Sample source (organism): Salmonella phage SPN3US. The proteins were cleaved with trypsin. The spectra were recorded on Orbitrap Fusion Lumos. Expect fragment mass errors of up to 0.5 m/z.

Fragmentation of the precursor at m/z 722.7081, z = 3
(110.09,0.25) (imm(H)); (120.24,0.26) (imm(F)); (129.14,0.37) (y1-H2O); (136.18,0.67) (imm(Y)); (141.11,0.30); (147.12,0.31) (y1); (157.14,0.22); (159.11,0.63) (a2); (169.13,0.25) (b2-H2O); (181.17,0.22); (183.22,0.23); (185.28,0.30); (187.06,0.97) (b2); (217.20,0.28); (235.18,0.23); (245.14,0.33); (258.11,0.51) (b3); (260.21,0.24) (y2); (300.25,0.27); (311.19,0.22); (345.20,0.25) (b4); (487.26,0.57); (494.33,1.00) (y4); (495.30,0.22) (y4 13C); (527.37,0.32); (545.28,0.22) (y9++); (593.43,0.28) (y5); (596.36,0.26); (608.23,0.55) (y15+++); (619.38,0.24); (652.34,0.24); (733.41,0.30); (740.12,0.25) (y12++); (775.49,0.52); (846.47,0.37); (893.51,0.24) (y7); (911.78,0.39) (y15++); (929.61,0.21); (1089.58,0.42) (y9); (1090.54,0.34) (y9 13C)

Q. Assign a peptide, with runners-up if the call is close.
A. GEASPFVM[+15.9949]ELPVYHVPHIK
Estimated confidence: very high